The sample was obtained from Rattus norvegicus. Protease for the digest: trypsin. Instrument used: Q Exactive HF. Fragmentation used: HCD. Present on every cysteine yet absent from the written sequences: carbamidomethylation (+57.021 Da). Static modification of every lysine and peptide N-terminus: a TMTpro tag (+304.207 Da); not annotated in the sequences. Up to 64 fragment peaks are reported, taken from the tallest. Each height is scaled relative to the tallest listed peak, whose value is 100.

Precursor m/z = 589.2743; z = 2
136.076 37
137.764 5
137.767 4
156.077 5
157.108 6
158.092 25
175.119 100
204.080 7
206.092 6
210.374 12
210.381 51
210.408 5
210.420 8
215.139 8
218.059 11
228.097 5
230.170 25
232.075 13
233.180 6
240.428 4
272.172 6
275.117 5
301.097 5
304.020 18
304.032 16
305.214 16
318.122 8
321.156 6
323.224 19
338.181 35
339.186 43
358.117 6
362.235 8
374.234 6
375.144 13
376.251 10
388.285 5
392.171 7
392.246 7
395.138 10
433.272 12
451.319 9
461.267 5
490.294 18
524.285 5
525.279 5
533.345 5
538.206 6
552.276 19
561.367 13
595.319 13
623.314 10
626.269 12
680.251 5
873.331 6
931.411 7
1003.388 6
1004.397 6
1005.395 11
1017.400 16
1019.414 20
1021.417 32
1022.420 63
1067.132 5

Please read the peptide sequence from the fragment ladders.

The neutral mass is 1176.534 Da for the 2+ precursor at m/z 589.2743.

y ladder (C-terminus first), start = water + proton (19.018):
y1 175.119: +156.101 = R
y3 392.171: +217.052 = a mass that would fit C(+57.02) + G
y5 626.269: +234.098 = a mass that would fit A + Y, or F + S, or H + P
Spacing between the final y ion and MH+: 551.27 = a mass that would fit C(+57.02) + S, after taking off the terminal +304.21

b ions in order from the N-terminus, measured from a proton (1.007):
b1 392.246: +391.239 = S with the terminal +304.21
b2 552.276: +160.030 = C(+57.02)
b3 623.314: +71.038 = A

Between the cleavages of b 623.314 and y 392.171, by the precursor mass: 163.06 = Y

Result: SCAY(217.052 Da)R, incomplete where a mass is shown.

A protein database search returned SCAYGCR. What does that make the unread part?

GC(cam) accounts for the 217.052 gap (calc. 217.052).
Calculated mass 1176.534 Da; observed 1176.534 Da.

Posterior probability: 0.95
Assignments: 136.076 = Y immonium, 157.108 = y1-18, 158.092 = y1-17, 175.119 = y1, 305.214 = cleaved tag, 318.122 = y2-17, 375.144 = y3-17, 392.171 = y3, 392.246 = b1, 395.138 = int CAY, 524.285 = a2, 538.206 = y4-17, 552.276 = b2, 595.319 = a3, 623.314 = b3, 626.269 = y5